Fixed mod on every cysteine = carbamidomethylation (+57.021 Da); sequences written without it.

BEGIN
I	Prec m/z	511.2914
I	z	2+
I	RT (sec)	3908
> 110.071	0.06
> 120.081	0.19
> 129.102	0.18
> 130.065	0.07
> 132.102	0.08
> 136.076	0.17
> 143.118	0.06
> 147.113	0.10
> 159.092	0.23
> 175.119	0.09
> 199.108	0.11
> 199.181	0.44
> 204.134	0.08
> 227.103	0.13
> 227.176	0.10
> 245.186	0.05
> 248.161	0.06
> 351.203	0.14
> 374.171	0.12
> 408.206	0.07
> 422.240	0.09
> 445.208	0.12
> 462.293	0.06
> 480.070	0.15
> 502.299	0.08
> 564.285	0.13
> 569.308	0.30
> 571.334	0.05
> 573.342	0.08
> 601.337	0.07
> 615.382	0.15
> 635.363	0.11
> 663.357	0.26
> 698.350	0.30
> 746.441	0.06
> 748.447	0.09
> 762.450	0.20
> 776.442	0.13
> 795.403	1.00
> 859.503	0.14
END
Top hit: LLPEFAFGK [secure]
Modifications: none; Matched intensity: 56%; Order not fixed by the main ion series: none
Interpreted peaks: 795.403 y(7) | 199.181 a(2) | 569.308 y(5) | 698.350 y(6) | 120.081 imm F | 129.102 y(1)-H2O | 351.203 y(3) | 227.103 int. PE | 374.171 int. PEF | 445.208 int. PEFA | 199.108 int. PE-CO | 227.176 b(2) | 147.113 y(1) | 422.240 y(4) | 204.134 y(2)

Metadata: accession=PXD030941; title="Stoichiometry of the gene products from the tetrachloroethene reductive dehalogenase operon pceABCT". Protease for the digest: trypsin. Mass spectrometer: Orbitrap Exploris 480.